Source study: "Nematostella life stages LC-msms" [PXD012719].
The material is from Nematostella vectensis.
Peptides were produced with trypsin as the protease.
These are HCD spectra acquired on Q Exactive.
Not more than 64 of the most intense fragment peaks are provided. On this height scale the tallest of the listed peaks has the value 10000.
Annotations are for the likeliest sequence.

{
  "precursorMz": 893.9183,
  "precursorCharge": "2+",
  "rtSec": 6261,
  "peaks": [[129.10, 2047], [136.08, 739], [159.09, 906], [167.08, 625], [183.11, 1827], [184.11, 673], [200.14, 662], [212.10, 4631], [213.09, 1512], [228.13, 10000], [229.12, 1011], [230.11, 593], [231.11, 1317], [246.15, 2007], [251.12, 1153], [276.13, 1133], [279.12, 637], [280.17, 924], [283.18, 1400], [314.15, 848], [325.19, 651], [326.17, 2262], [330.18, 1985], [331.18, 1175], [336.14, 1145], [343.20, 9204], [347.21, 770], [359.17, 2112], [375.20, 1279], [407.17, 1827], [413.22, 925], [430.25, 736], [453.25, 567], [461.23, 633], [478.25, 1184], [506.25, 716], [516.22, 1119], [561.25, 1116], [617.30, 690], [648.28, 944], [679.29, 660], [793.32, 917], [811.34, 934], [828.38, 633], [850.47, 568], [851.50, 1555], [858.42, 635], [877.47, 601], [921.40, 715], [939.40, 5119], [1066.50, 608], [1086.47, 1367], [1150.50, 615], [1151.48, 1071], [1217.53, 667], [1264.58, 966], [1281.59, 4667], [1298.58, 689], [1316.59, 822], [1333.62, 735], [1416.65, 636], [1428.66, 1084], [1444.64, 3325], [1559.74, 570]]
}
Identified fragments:
mz,ion
246.15,y2
343.20,y3
858.42,y7
1281.59,y10
1428.66,y11
228.13,b3
359.17,b4
506.25,b5
1316.59,b11
1444.64,b12
828.38,b14++
229.12,y2-NH3
325.19,y3-H2O
326.17,y3-NH3
453.25,y4-H2O
617.30,y5-NH3
1264.58,y10-NH3
1298.58,b11-H2O
200.14,a3
331.18,a4
478.25,a5
1416.65,a12
184.11,internal PN-CO
212.10,internal PN
231.11,internal VM
251.12,internal MF-CO
279.12,internal MF
516.22,internal HSYQ
561.25,internal PYYH
648.28,internal PYYHS
811.34,internal PYYHSY
136.08,immonium Y
ID: GAVMFPYYHSYQPNL
Estimated confidence: confident
Mods: none
Elemental formula: C85H115N19O22S
Calculated monoisotopic mass: 1785.8185 Da
Backbone bonds with an ion: 8 of 14
Protein: Peptidase metallopeptidase domain-containing protein (NEMVEDRAFT_v1g164094, A7RY78)